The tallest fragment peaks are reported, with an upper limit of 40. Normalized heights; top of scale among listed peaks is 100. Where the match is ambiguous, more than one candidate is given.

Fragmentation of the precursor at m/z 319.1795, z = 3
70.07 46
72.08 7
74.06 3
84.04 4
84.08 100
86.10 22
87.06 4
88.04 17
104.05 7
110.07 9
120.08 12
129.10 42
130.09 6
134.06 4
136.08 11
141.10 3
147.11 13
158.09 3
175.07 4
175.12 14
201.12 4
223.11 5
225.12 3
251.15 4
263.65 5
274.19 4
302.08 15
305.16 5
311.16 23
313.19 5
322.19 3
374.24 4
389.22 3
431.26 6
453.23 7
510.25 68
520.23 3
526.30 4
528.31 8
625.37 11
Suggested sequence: DSKPPGNLK
Confidence: 99%
Modifications: none
Elemental formula: C41H70N12O14
Monoisotopic mass: 954.5134 Da
Error: +3.4 ppm
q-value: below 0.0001
Source protein: DNA-dependent protein kinase catalytic subunit (PRKDC, P78527)
Location: 3673-3681
Observed mass: 954.517 Da
Order not fixed by the main ion series: D1-K3, N7-L8
Assignments:
70.07 → imm(P)
74.06 → y1^2+
84.08 → imm(K-NH3)
86.10 → imm(L/I)
87.06 → imm(N)
88.04 → a1
129.10 → y1-H2O
130.09 → y1-NH3
147.11 → y1
175.07 → a2
313.19 → y6^2+
374.24 → y3
431.26 → y4
528.31 → y5
625.37 → y6

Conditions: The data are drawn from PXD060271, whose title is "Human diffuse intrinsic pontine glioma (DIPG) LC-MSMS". Biological source: Homo sapiens. Sample conditions: material: cells; extract: anti-Flag immunoprecipitation. Proteolytic enzyme: trypsin. The fragmentation method was HCD, and the measurements were made on Q Exactive HF.